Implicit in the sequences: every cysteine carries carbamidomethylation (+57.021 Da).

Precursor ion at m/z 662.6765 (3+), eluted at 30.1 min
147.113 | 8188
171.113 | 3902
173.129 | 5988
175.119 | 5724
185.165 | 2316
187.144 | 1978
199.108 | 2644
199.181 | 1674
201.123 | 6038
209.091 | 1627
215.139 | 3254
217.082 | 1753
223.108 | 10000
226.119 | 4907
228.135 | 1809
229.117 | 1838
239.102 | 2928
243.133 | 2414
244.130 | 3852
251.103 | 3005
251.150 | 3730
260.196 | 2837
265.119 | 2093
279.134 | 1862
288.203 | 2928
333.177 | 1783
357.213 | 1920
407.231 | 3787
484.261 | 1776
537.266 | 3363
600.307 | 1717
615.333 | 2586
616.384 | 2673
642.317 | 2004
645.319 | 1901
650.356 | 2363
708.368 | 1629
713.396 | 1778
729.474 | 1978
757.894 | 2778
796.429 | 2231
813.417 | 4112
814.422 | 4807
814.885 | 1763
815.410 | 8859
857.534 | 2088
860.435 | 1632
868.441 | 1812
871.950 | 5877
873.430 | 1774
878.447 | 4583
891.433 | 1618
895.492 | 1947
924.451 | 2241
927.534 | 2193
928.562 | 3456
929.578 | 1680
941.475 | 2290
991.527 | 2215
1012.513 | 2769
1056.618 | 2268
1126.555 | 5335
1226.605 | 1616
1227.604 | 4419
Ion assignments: y1 = 147.113; y2 = 260.196; y11++ = 615.333; y13++ = 708.368; y14++ = 757.894; y15++ = 815.410; y16++ = 871.950; b2 = 244.130; b3 = 357.213; b2-H2O = 226.119
Candidate peptides:
#1 DKIDVADDRADNALDVLK	very likely, 90%
Formula: C83H140N24O32
Calculated monoisotopic mass: 1985.0065 Da
Mass error: +0.6 ppm
Neutral mass: 1985.008 Da
Probable second peptide in the scan: LRSENITLQAQIEALKR [z=3] - y1 = 175.119; b5 = 600.307; b6 = 713.396; y8 = 928.562; y9 = 1056.618

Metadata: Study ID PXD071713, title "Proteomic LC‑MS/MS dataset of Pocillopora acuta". This sample is of Pocillopora acuta origin. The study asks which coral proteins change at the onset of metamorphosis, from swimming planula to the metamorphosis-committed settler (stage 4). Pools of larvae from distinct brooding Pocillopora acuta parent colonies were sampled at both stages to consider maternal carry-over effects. Pools of 10 larvae extracted with TFA and neutralised with Tris, reduced (TCEP), alkylated (chloroacetamide), trypsin-digested and C18-desalted. NanoLC on CSH C18 with a 45 min gradient, Q Exactive HF, positive ESI, Top20 DDA. Recorded for this sample: material: whole larvae (pool of 10); time: stage 4 settler. The peptides come from proteins digested with trypsin. MS/MS on Q Exactive HF, fragmentation by HCD.